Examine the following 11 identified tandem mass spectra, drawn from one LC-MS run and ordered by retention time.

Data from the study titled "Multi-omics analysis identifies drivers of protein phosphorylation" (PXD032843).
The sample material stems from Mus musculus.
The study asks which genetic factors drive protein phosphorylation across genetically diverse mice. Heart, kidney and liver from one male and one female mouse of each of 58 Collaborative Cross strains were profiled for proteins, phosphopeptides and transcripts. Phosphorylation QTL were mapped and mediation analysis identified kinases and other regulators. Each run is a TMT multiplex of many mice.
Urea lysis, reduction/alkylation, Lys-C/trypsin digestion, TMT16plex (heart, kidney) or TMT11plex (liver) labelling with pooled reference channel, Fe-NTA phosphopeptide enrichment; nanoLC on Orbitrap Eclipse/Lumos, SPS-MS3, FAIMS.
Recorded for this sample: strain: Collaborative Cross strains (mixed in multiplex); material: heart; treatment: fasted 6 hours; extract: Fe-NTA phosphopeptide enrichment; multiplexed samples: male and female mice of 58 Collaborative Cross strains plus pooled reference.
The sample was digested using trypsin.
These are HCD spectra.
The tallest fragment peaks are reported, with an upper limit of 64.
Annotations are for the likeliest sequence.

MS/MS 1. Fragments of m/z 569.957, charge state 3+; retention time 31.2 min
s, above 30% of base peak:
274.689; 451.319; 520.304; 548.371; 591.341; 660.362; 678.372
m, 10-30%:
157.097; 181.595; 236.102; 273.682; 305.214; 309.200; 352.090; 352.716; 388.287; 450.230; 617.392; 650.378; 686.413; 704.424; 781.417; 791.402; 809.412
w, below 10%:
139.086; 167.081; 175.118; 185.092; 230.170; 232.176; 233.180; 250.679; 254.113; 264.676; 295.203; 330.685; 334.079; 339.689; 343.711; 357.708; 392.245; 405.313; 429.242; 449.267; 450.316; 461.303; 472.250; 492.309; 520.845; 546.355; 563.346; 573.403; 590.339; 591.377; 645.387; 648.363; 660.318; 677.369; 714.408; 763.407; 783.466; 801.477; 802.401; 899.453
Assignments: 157.097 = int(PS-28) | 167.081 = int(PS-18) | 185.092 = int(PS) | 274.689 = y2^2 | 305.214 = cleaved tag | 309.200 = y3-98^2 | 334.079 = int(PSS(ph)-18) | 352.090 = int(PSS(ph)) | 352.716 = y4-98^2 | 392.245 = b1 | 449.267 = b2 | 450.230 = y5^2 | 451.319 = y1 | 492.309 = a3 | 520.304 = b3 | 548.371 = y2 | 563.346 = a4 | 591.341 = b4 | 617.392 = y3-98 | 650.378 = a5 | 660.362 = b5-18 | 678.372 = b5 | 704.424 = y4-98 | 781.417 = a6 | 791.402 = b6-18 | 801.477 = y5-98 | 802.401 = y4 | 809.412 = b6 | 899.453 = y5
Peptide matches:
1. (tmtpro)-SGAASMPSS(ph)PK(tmtpro) (99%)

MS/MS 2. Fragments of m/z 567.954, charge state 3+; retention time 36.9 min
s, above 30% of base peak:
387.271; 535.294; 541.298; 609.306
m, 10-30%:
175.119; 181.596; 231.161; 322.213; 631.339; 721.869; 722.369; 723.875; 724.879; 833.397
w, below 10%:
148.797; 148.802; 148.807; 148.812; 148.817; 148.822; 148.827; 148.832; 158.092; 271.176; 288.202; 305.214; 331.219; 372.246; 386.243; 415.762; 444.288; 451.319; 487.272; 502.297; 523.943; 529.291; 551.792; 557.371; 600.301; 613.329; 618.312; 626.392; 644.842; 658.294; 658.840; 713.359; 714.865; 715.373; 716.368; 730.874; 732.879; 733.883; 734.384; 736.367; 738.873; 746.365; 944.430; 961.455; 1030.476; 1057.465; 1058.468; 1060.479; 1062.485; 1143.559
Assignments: 158.092 = y1-17 | 175.119 = y1 | 231.161 = b1^2 | 271.176 = y2-17 | 288.202 = y2 | 305.214 = cleaved tag | 322.213 = b3-98^2 | 386.243 = b4-98^2 | 387.271 = y3 | 487.272 = b6-98^2 | 502.297 = y4 | 535.294 = precursor-98^3 | 551.792 = b7-98^2 | 557.371 = b2-17 | 609.306 = b8-98^2 | 613.329 = y5-18 | 631.339 = y5 | 658.294 = b8^2 | 658.840 = b9-98^2 | 746.365 = y6 | 833.397 = y7 | 944.430 = y8-17 | 961.455 = y8 | 1030.476 = y9-98 | 1143.559 = y10-98
Peptide matches:
1. (tmtpro)-RLS(ph)QSDEDVIR (99%)

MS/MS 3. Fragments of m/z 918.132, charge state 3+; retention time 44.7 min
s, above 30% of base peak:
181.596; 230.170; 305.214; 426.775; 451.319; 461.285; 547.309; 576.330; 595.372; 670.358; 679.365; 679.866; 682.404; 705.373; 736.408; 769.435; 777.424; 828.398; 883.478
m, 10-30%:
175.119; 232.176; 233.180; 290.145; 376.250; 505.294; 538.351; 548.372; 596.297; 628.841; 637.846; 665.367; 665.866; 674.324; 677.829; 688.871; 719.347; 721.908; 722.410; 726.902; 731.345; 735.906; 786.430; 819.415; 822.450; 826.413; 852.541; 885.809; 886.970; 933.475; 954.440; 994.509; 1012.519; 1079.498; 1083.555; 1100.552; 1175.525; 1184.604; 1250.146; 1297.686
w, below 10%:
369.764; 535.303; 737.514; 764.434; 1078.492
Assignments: 305.214 = cleaved tag | 426.775 = b2^2 | 451.319 = y1 | 461.285 = b3-98^2 | 538.351 = y2 | 547.309 = b5-98^2 | 595.372 = y3 | 596.297 = b5^2 | 628.841 = b6-98^2 | 677.829 = b6^2 | 679.365 = b7-98^2 | 679.866 = b7-98^2 13C | 682.404 = y4 | 719.347 = b7-18^2 | 735.906 = b8-98^2 | 736.408 = b8-98^2 13C | 737.514 = b1 | 769.435 = y5 | 786.430 = b9-98^2 | 826.413 = b9-18^2 | 852.541 = b2 | 883.478 = y6 | 994.509 = y7-18 | 1012.519 = y7 | 1083.555 = y8 | 1184.604 = y9 | 1297.686 = y10
Peptide matches:
1. (tmtpro)-K(tmtpro)DS(ph)GDYTITAENSSGSK(tmtpro) (99%)

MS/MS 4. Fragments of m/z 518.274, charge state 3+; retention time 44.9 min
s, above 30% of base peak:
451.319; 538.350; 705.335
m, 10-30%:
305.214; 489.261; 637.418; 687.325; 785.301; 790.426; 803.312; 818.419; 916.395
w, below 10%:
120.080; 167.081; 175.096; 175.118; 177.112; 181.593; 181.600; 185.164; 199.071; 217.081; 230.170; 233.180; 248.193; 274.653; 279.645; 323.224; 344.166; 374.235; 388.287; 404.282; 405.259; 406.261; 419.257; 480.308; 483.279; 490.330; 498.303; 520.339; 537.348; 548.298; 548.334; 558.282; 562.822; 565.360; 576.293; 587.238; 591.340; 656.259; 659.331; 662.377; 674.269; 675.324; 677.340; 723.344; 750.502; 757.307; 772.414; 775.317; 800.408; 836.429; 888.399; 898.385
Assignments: 199.071 = int(SE-18) | 217.081 = int(SE) | 305.214 = cleaved tag | 451.319 = y1 | 489.261 = b2-98 | 520.339 = y2-18 | 538.350 = y2 | 576.293 = b3-98 | 587.238 = b2 | 637.418 = y3 | 656.259 = b3-18 | 674.269 = b3 | 705.335 = b4-98 | 750.502 = y4 | 775.317 = a4 | 785.301 = b4-18 | 803.312 = b4 | 818.419 = b5-98 | 888.399 = a5 | 898.385 = b5-18 | 916.395 = b5
Peptide matches:
1. (tmtpro)-S(ph)DSELVSK(tmtpro) (99%)

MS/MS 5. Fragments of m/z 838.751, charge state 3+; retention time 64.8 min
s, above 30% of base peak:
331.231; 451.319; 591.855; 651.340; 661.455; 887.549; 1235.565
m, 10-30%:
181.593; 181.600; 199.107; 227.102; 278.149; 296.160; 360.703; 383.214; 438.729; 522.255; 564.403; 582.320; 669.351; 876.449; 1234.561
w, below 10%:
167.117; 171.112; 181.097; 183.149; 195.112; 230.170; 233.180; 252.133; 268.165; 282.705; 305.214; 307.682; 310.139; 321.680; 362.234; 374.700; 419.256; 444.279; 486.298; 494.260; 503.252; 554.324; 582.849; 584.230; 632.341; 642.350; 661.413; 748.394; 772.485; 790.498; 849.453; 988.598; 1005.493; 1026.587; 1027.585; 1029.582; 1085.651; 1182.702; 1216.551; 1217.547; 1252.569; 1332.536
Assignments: 167.117 = int(PP-28) | 171.112 = int(PT-28) | 181.097 = int(PT-18) | 195.112 = int(PP) | 199.107 = int(PT) | 227.102 = int(PE) | 278.149 = int(PPT-18) | 282.705 = y2^2 | 296.160 = int(PPT) | 305.214 = cleaved tag | 310.139 = int(DPP) | 331.231 = y3^2 | 362.234 = b1 | 419.256 = b2 | 444.279 = y5^2 | 451.319 = y1 | 522.255 = int(PPTPE) | 554.324 = a3 | 564.403 = y2 | 582.320 = b3 | 582.849 = y8-18^2 | 584.230 = int(PQEGGD) | 591.855 = y8^2 | 651.340 = b4-98 | 661.455 = y3 | 748.394 = b5-98 | 772.485 = y4-18 | 790.498 = y4 | 876.449 = b6-98 | 887.549 = y5 | 988.598 = y6 | 1005.493 = b7-98 | 1085.651 = y7 | 1182.702 = y8 | 1234.561 = b10-98 | 1235.565 = b10-98 13C | 1332.536 = b10
Peptide matches:
1. (tmtpro)-GGYS(ph)PQEGGDPPTPEPLK(tmtpro) (99%)

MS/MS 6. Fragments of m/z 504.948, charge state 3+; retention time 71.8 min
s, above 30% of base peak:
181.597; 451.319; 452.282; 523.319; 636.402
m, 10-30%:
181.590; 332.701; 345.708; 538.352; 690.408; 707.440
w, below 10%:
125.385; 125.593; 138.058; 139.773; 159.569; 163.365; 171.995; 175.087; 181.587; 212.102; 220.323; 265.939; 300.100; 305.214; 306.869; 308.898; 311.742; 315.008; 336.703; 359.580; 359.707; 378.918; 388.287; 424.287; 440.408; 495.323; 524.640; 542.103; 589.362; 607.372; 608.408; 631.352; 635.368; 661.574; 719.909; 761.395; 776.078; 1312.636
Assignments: 305.214 = cleaved tag | 424.287 = a1 | 451.319 = y1 | 452.282 = b1 | 495.323 = a2 | 523.319 = b2 | 538.352 = y2 | 607.372 = y3-98 | 608.408 = a3 | 636.402 = b3 | 707.440 = b4
Peptide matches:
1. (tmtpro)-FALATS(ph)SK(tmtpro) (85%)
2. (tmtpro)-FALAT(ph)SSK(tmtpro) (10%)
The peaks do not settle the modification site.

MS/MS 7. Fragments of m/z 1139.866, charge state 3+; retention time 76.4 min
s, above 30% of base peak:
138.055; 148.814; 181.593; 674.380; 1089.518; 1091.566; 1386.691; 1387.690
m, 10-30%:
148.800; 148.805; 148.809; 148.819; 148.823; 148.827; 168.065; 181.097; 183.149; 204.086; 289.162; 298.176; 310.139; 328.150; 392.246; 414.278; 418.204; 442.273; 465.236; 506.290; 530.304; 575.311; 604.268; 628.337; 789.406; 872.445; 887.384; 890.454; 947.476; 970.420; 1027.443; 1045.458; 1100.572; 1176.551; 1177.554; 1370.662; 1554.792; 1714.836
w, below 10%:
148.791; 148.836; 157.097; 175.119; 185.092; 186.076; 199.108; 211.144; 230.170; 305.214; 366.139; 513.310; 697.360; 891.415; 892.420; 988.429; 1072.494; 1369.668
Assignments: 289.162 = y2 | 298.176 = int(PLS) | 305.214 = cleaved tag | 310.139 = int(PTE-18) | 328.150 = int(PTE) | 392.246 = b1 | 418.204 = y3 | 506.290 = b2 | 575.311 = b3-98 | 604.268 = y5 | 674.380 = b4-98 | 789.406 = b5-98 | 887.384 = b5 | 890.454 = b6-98 | 891.415 = y8 | 892.420 = y8 13C | 947.476 = b7-98 | 970.420 = b6-18 | 988.429 = b6 | 1027.443 = b7-18 | 1045.458 = b7 | 1072.494 = y10-17 | 1089.518 = y10 | 1176.551 = y11 | 1177.554 = y11 13C | 1369.668 = y13-17 | 1370.662 = y13-17 13C | 1386.691 = y13 | 1387.690 = y13 13C
Peptide matches:
1. (tmtpro)-SNS(ph)VDTGPSSSLSTPTEPLSPTSSLGEERN (90%)

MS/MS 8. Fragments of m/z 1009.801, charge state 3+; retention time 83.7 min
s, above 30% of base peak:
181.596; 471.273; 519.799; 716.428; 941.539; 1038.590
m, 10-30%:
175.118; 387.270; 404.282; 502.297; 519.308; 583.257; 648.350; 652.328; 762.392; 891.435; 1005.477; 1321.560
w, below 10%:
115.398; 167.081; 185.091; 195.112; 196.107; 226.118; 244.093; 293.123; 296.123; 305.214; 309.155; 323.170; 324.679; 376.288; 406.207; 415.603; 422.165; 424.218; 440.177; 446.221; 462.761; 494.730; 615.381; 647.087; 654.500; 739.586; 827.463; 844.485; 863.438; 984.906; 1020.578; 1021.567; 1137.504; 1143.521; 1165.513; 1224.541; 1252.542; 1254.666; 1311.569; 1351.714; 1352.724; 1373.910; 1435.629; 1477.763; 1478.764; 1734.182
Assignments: 167.081 = int(PS-18) | 175.118 = y1 | 185.091 = int(PS) | 195.112 = int(PP) | 226.118 = int(PQ) | 244.093 = int(EN) | 305.214 = cleaved tag | 323.170 = int(PPQ) | 376.288 = a1 | 387.270 = y3 | 404.282 = b1 | 424.218 = int(PPQT) | 462.761 = y8-17^2 | 471.273 = y8^2 | 502.297 = y4 | 519.308 = b2 | 519.799 = y9^2 | 615.381 = y5 | 648.350 = b3 | 652.328 = int(PPQTLD) | 716.428 = y6 | 762.392 = b4 | 827.463 = y7-17 | 844.485 = y7 | 863.438 = a5 | 891.435 = b5 | 941.539 = y8 | 1005.477 = b6 | 1020.578 = y9-18 | 1021.567 = y9-17 | 1038.590 = y9 | 1165.513 = b7 | 1224.541 = a8 | 1252.542 = b8 | 1254.666 = y11 | 1321.560 = b9-18 | 1351.714 = y12 | 1352.724 = y12 13C | 1435.629 = b10-17 | 1477.763 = y14-98 | 1478.764 = y14-98 13C
Peptide matches:
1. (tmtpro)-VDENENC(cam)SSLGS(ph)PSEPPQTLDLVR (90%)
2. (tmtpro)-VDENENC(cam)SS(ph)LGSPSEPPQTLDLVR (10%)
The peaks do not settle the modification site.

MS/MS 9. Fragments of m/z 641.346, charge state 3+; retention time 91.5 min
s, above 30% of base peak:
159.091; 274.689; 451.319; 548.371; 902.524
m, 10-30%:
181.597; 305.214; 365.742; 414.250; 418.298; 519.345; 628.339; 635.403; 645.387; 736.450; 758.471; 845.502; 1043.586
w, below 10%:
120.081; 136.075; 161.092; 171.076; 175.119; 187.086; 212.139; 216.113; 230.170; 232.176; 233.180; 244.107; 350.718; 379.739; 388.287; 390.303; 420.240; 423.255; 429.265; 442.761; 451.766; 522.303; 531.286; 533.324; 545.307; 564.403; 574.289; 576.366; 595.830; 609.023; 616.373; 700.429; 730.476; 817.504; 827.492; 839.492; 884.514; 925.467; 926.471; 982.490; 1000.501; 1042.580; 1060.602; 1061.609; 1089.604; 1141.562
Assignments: 159.091 = immonium W | 216.113 = int(GW-28) | 244.107 = int(GW) | 274.689 = y2^2 | 305.214 = cleaved tag | 390.303 = a1 | 418.298 = b1 | 451.319 = y1 | 519.345 = b2 | 548.371 = y2 | 576.366 = b3 | 635.403 = y3 | 645.387 = b4-98 | 736.450 = y4 | 758.471 = b5-98 | 845.502 = b6-98 | 902.524 = b7-98 | 925.467 = b6-18 | 926.471 = b6-18 13C | 982.490 = b7-18 | 1000.501 = b7
Peptide matches:
1. (tmtpro)-LTGS(ph)LSGWTSPK(tmtpro) (99%)

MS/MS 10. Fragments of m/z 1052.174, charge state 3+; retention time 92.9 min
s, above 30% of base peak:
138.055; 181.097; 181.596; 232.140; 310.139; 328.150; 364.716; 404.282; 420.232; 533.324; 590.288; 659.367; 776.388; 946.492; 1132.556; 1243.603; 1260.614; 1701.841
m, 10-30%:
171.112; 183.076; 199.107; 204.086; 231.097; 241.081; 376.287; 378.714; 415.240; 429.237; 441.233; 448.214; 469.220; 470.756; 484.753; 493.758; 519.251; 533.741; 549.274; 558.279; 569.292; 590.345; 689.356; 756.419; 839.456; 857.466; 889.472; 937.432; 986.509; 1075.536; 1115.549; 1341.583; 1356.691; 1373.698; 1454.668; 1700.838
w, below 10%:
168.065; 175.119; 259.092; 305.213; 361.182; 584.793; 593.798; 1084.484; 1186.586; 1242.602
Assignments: 171.112 = int(GL) | 175.119 = y1 | 181.097 = y3^2 | 199.107 = int(PT) | 231.097 = int(TE) | 232.140 = y2 | 241.081 = int(EE-18) | 259.092 = int(EE) | 305.213 = cleaved tag | 310.139 = int(PTE-18) | 328.150 = int(PTE) | 361.182 = y3 | 376.287 = a1 | 404.282 = b1 | 441.233 = int(LPTE) | 448.214 = y4 | 519.251 = y5 | 533.324 = b2 | 569.292 = int(PTELQ) | 590.288 = y6 | 590.345 = b3 | 659.367 = b4-98 | 689.356 = y7 | 756.419 = b5-98 | 776.388 = y8 | 857.466 = b6-98 | 889.472 = y9 | 937.432 = b6-18 | 946.492 = y10 | 986.509 = b7-98 | 1075.536 = y11 | 1084.484 = b7 | 1115.549 = b8-98 | 1132.556 = y12 | 1186.586 = b9-98 | 1242.602 = y13-18 | 1243.603 = b10-98 | 1260.614 = y13 | 1341.583 = b10 | 1356.691 = b11-98 | 1373.698 = y14 | 1454.668 = b11 | 1700.838 = y17 | 1701.841 = y17 13C
Peptide matches:
1. (tmtpro)-VEGS(ph)PTEEAGLPTELQGEGLSVAASEGR (99%)

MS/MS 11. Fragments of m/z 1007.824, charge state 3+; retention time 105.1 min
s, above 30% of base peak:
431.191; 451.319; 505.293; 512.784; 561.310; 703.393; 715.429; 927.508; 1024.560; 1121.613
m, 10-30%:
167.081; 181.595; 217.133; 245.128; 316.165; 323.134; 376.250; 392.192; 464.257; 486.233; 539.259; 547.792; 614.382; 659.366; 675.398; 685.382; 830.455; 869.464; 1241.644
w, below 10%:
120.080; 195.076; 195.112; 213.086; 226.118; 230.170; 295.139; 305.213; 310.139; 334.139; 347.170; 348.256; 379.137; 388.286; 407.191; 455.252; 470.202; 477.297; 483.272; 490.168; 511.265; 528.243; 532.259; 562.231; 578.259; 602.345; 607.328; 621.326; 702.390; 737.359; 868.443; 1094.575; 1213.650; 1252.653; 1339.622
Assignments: 120.080 = immonium F | 195.112 = int(PP) | 213.086 = int(PD) | 217.133 = int(FP-28) | 226.118 = int(PQ) | 245.128 = int(FP) | 305.213 = cleaved tag | 310.139 = int(PPD) | 316.165 = int(PFA) | 334.139 = int(FAD) | 348.256 = a1 | 376.250 = b1 | 392.192 = int(FPF) | 407.191 = int(PPPD) | 431.191 = int(PFAD) | 451.319 = y1 | 455.252 = y5-18^2 | 464.257 = y5^2 | 477.297 = a2 | 490.168 = int(PS(ph)PQ) | 505.293 = b2 | 512.784 = y6^2 | 561.310 = y7^2 | 562.231 = int(PFADM) | 602.345 = b3 | 614.382 = y2 | 675.398 = a4 | 685.382 = b4-18 | 703.393 = b4 | 715.429 = y3 | 830.455 = y4 | 869.464 = b6-98 | 927.508 = y5 | 1024.560 = y6 | 1094.575 = b8-98 | 1121.613 = y7 | 1241.644 = b9-98 | 1252.653 = y8 | 1339.622 = b9
Peptide matches:
1. (tmtpro)-AEPTPS(ph)PQFPFADMPPPDTYK(tmtpro) (98%)